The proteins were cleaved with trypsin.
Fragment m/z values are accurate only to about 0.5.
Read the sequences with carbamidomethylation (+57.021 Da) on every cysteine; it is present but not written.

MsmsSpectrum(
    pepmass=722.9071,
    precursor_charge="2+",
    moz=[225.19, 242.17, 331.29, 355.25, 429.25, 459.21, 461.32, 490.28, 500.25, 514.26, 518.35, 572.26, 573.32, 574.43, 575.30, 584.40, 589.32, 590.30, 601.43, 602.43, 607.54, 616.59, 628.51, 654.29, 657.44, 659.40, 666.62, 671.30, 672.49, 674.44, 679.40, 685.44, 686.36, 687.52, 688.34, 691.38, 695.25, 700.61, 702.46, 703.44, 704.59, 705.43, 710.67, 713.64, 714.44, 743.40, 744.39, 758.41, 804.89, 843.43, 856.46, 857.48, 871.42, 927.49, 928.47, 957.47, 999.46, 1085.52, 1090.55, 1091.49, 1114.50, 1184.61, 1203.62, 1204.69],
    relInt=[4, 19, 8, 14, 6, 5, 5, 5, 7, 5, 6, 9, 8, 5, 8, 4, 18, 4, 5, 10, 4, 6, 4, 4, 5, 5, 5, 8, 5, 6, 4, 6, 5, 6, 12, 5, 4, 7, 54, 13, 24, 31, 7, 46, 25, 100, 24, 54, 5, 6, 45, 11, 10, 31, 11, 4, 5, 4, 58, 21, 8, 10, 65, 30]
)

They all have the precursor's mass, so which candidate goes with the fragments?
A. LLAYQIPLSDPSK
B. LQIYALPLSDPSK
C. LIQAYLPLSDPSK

Pick B, LQIYALPLSDPSK. Matched b and y ions by option: 10 for A, 15 for B and 10 for C.

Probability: 0.99
Fragment ions: 331.29 y3 +PSK; 743.40 y7; 856.46 y8 +L; 927.49 y9 +A; 1090.55 y10 +Y; 1203.62 y11 +I; 602.43 y11²⁺; 242.17 b2 +LQ; 355.25 b3 +I; 518.35 b4 +Y; 589.32 b5 +A; 702.46 b6 +L; 999.46 b9 +PLS; 1114.50 b10 +D; 225.19 b2-NH3; 500.25 b4-H2O; 572.26 b5-NH3; 685.44 b6-NH3; 490.28 a4; 674.44 a6; 713.64 prec-H2O²⁺; 590.30 b5 13C; 703.44 b6 13C; 744.39 y7 13C; 857.48 y8 13C; 928.47 y9 13C; 1091.49 y10 13C; 1204.69 y11 13C